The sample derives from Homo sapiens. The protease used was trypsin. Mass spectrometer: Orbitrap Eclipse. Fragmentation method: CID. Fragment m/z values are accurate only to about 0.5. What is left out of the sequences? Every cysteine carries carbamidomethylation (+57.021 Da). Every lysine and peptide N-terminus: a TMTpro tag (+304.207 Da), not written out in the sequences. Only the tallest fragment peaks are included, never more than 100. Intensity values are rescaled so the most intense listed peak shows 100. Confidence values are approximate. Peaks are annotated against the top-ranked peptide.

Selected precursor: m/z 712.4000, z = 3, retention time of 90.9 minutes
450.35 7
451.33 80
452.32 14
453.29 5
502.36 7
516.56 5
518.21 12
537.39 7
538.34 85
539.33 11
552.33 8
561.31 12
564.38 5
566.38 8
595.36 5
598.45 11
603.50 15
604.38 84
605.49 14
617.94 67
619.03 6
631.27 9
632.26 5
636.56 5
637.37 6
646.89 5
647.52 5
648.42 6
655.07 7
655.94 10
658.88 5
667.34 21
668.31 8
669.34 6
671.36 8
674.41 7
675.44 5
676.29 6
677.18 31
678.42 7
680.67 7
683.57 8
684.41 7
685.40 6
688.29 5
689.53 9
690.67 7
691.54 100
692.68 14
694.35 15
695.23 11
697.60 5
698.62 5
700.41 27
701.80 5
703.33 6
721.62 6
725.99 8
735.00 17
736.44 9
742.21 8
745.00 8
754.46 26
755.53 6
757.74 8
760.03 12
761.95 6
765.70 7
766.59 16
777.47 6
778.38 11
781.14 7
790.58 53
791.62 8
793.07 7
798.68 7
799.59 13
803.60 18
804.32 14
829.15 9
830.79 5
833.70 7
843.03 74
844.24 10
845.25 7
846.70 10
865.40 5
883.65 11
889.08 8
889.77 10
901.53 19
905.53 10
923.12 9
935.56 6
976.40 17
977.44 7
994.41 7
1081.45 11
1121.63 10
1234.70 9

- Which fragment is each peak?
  {"y1 +K": 451.33, "y2 +S": 538.34, "y3 +E": 667.34, "y4 +S": 754.46, "y5 +F": 901.53, "y9++": 689.53, "y11++ +PG": 766.59, "b3 +SLV": 604.38, "b6 +PGF": 905.53, "b8 +TD": 1121.63, "b8++": 561.31, "b9 +I": 1234.70, "b9++": 617.94, "b10++ +F": 691.54, "b11++ +S": 735.00, "b12++ +E": 799.59, "b13++ +S": 843.03, "y4-H2O": 736.44, "b12-H2O++": 790.58, "y1 iso1": 452.32, "y2 iso1": 539.33, "b3 iso1": 605.49, "y3 iso1": 668.31, "y4 iso1": 755.53}

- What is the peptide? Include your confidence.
    SLVPGFTDIFSESK	0.99

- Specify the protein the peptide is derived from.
  Zinc finger ZZ-type and EF-hand domain-containing protein 1 (ZZEF1, O43149), residues 163 to 176.

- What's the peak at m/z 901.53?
  That's y5 at m/z 901.53, in other words the last 5 residues (FSESK), charge 1+.